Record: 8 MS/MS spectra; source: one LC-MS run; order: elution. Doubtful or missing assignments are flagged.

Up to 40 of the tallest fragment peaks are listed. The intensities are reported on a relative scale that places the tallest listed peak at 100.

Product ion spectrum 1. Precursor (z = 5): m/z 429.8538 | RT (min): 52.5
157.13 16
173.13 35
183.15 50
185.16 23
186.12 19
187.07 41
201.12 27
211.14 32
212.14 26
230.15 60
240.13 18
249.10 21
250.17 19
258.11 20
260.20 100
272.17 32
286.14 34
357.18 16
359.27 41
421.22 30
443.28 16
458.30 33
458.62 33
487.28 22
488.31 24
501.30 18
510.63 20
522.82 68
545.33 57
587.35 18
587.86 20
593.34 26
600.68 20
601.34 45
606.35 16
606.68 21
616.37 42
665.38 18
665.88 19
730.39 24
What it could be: {"VTKPLAGHLAK[Carbamidomethyl]AGVEAGEVIK": "unlikely, 15%", "VTK[Carbamidomethyl]PLAGHLAKAGVEAGEVIK": "unlikely, 15%", "[Carbamidomethyl]-VTKPLAGHLAKAGVEAGEVIK": "unlikely, 5%"}
Precursor neutral mass: 2144.233 Da
Marked peaks under the best match: 173.13 (a2+); 201.12 (b2+); 258.11 (int. EAG); 260.20 (y2+); 286.14 (int. GVE); 357.18 (int. AGVE); 359.27 (y3+); 488.31 (y4+); 510.63 (b15+++); 545.33 (y5+); 587.35 (b11++); 587.86 (b11++ isotope); 606.35 (y18+++); 606.68 (y18+++ isotope); 616.37 (y6+)

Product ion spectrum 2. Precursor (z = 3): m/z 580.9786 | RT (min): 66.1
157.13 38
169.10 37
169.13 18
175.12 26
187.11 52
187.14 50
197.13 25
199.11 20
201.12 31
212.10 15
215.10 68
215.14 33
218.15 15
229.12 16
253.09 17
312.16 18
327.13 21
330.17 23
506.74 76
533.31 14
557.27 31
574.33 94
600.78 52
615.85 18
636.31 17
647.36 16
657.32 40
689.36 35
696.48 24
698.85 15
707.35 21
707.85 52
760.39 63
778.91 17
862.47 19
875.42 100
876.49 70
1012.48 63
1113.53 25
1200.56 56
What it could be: {"AIPNDPEKPFVTSGIR": "likely, 80%"}
Precursor neutral mass: 1739.914 Da
Marked peaks: 157.13 (a2+); 175.12 (y1+); 533.31 (y5+); 615.85 (y11++); 698.85 (b13++); 778.91 (y14++); 876.49 (y8+)

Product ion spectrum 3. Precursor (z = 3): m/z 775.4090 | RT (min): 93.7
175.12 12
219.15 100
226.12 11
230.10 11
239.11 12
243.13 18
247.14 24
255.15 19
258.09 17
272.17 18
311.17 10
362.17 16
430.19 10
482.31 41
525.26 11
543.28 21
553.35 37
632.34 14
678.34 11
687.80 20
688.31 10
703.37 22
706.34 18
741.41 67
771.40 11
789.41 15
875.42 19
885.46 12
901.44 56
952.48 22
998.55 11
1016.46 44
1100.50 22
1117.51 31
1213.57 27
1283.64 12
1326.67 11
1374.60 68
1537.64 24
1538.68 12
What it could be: {"IEIGKENTIIID[Dehydrated]GAGDASAIEGR": "unlikely, 35%"}
Precursor neutral mass: 2323.205 Da
Marked peaks: 175.12 (y1+); 243.13 (b2+); 632.34 (y6+); 703.37 (y7+); 875.42 (y9+); 885.46 (b8+); 998.55 (b9+); 1100.50 (y12+); 1213.57 (y13+); 1326.67 (y14+)

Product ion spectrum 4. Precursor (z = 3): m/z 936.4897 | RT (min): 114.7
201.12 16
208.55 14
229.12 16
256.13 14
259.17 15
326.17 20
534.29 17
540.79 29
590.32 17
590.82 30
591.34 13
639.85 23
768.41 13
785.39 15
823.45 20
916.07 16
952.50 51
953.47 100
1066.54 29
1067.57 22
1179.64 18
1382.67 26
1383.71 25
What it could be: {"AGIKPEQVQEVVFGC[Carbamidomethyl]VLPAGQGQ[Deamidated]APAR": "unlikely, 35%", "AGIKPEQVQEVVFGC[Carbamidomethyl]VLPAGQ[Deamidated]GQAPAR": "unlikely, 20%"}
Precursor neutral mass: 2806.447 Da
Marked peaks under the best match: 201.12 (int. EV-CO); 229.12 (int. EV); 540.79 (b10++); 590.32 (b11++); 639.85 (b12++); 785.39 (y8+); 953.47 (y10+); 1179.64 (b11+); 1382.67 (y14+)

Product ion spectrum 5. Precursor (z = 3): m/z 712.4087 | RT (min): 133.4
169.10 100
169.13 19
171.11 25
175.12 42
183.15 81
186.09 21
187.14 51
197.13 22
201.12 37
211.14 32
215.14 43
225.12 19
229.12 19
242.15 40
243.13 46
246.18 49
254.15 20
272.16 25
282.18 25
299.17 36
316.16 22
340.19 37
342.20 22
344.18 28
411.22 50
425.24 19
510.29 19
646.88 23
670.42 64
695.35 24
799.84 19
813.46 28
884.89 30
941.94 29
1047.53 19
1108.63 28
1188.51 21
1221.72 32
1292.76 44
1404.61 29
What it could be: {"APIEVFSVAIN[Ammonia-loss]NVKPVVEVK": "unlikely, 20%", "APIEVFSVAINN[Ammonia-loss]VKPVVEVK": "unlikely, 20%"}
Precursor neutral mass: 2134.204 Da
Marked peaks under the best match: 169.10 (b2+); 246.18 (y2+); 282.18 (b3+); 340.19 (int. PIE); 342.20 (int. IEV); 411.22 (b4+); 425.24 (int. PVVE); 510.29 (b5+); 646.88 (y12++); 670.42 (y6+); 813.46 (y15++); 1108.63 (y10+); 1221.72 (y11+); 1292.76 (y12+)

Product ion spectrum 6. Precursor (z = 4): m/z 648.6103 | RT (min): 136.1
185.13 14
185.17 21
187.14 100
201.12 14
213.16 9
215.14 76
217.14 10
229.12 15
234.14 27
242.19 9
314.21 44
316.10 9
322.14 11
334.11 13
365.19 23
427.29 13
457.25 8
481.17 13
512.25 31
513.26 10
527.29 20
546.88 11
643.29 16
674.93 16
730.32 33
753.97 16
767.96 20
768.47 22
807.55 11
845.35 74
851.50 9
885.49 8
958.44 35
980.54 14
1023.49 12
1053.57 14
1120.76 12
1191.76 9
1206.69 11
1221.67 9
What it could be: {"TIVLKPK[Carbamidomethyl]VALLDGEVIDSMFMSK": "unlikely, 35%", "TIVLK[Carbamidomethyl]PKVALLDGEVIDSMFMSK": "unlikely, 35%"}
Precursor neutral mass: 2590.412 Da
Marked peaks under the best match: 185.13 (int. AL); 185.17 (int. IV-CO); 187.14 (a2+); 201.12 (int. LD-CO); 213.16 (int. IV); 215.14 (b2+); 229.12 (int. LD); 234.14 (y2+); 242.19 (int. LK); 314.21 (b3+); 316.10 (int. DSM-H2O); 334.11 (int. DSM); 365.19 (y3+); 427.29 (b4+); 481.17 (int. DSMF); 512.25 (y4+); 643.29 (y5+); 674.93 (b12++); 730.32 (y6+); 767.96 (b14++); 768.47 (b14++ isotope); 845.35 (y7+); 958.44 (y8+); 1120.76 (b10+)

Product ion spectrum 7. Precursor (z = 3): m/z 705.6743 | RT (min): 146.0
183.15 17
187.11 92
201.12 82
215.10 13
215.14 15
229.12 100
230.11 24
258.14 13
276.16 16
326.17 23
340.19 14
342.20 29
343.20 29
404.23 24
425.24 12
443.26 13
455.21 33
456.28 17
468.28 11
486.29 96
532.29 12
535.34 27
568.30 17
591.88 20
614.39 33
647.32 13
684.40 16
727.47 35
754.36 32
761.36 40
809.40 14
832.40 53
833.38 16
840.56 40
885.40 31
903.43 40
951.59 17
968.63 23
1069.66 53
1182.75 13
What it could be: {"DVPLDEIEGMLAANN[Deamidated]QWAK": "probable, 85%"}
Modifications: deamidation on N15
Share of listed intensity explained: 37%
Backbone bonds with an ion: 8 of 18
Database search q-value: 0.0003
Precursor neutral mass: 2114.001 Da
Marked peaks: 187.11 (a2+); 201.12 (y2-NH3+); 215.10 (b2+); 326.17 (int. PLD); 404.23 (y3+); 425.24 (b4+); 455.21 (int. PLDE); 532.29 (y4+); 568.30 (int. PLDEI); 647.32 (y5+); 761.36 (y6+); 832.40 (y7+); 903.43 (y8+)

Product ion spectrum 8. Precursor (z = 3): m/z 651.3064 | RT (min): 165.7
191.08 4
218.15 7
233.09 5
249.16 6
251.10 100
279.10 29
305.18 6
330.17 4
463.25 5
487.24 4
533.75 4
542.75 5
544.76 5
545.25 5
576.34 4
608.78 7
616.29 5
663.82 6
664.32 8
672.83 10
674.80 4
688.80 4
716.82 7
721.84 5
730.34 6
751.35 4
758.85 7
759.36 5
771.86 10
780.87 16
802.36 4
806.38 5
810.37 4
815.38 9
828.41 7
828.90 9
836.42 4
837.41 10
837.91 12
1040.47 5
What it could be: {"DYLTDLFPIMELGTSAK plus a calcium ion in place of two protons (+37.947 Da), site not determined": "probable, 90%"}
Precursor neutral mass: 1950.897 Da
Marked peaks: 218.15 (y2+); 251.10 (a2+); 279.10 (b2+); 305.18 (y3+); 330.17 (int. LTD); 463.25 (y5+); 533.75 (y10-H2O++); 542.75 (y10++); 576.34 (y6+); 616.29 (y11++); 663.82 (y12-H2O++); 664.32 (y12-NH3++); 672.83 (y12++); 721.84 (y13-NH3++); 730.34 (y13++); 771.86 (y14-H2O++); 780.87 (y14++); 828.41 (y15-H2O++); 828.90 (y15-NH3++); 837.41 (y15++); 837.91 (y15++ isotope)

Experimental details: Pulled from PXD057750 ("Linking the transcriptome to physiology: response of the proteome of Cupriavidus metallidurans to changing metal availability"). The sample comes from Cupriavidus metallidurans CH34. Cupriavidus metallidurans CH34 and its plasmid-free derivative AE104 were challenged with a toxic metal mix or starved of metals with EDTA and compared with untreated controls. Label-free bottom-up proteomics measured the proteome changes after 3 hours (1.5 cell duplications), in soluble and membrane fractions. Conditions of this sample: medium: Tris-buffered mineral salt medium with sodium gluconate. Digestion protease: trypsin. Precursors were fragmented using HCD; instrument: Orbitrap Exploris 480.